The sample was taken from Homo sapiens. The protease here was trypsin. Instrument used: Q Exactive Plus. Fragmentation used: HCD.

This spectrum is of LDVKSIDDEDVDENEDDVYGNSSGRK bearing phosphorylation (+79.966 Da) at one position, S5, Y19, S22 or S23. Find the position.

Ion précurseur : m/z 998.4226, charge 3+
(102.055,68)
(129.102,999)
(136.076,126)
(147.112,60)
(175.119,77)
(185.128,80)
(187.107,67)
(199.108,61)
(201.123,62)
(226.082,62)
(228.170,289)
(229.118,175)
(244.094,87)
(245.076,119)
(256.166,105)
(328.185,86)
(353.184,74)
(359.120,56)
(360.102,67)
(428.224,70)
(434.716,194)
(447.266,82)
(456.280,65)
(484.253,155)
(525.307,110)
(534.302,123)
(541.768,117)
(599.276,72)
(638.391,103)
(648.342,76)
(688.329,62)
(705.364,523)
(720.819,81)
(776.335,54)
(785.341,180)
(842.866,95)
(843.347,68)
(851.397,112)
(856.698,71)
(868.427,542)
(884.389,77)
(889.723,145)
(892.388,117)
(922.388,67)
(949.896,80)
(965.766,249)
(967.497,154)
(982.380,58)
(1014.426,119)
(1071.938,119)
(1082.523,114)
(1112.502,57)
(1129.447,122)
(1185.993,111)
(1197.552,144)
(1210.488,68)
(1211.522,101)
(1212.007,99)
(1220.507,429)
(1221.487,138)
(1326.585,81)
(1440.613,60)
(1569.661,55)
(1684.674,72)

y9 2+ at 484.253, y9 at 967.497 and y11 at 1197.552 can be matched with the modification on S5, but not with it on Y19. y9 2+ at 484.253, y7 at 705.364 and y9 at 967.497: consistent with S5, not with S22. The modification must be on S5, not on S23, to fit y9 2+ at 484.253, y7 at 705.364 and y9 at 967.497. Answer: S5 (LDVKS(ph)IDDEDVDENEDDVYGNSSGRK).

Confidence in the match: 99%
Ions assigned: 102.055: immonium E, 129.102: y1-H2O, 136.076: immonium Y, 147.112: y1, 201.123: a2, 226.082: int(EN-H2O), 228.170: int(VK), 229.118: b2, 244.094: int(EN), 245.076: int(DE), 328.185: b3, 353.184: y7 2+, 359.120: int(DEN), 360.102: int(DDE), 434.716: y8 2+, 447.266: y4, 456.280: b4, 484.253: y9 2+, 525.307: b5-H3PO4, 534.302: y5, 541.768: y10 2+, 599.276: y11 2+, 638.391: b6-H3PO4, 648.342: y6, 688.329: y7-NH3, 705.364: y7, 720.819: y13 2+, 776.335: y14-H2O 2+, 785.341: y14 2+, 842.866: y15 2+, 851.397: b7, 868.427: y8, 892.388: y16 2+, 922.388: y24 3+, 949.896: y17 2+, 965.766: parent-H3PO4 3+, 967.497: y9, 1014.426: y18 2+, 1071.938: y19 2+, 1082.523: y10, 1112.502: b10-H3PO4, 1129.447: y20 2+, 1185.993: y21 2+, 1197.552: y11, 1210.488: b10, 1220.507: y22-H3PO4 2+, 1221.487: b21-H2O 2+, 1326.585: y12, 1440.613: y13, 1569.661: y14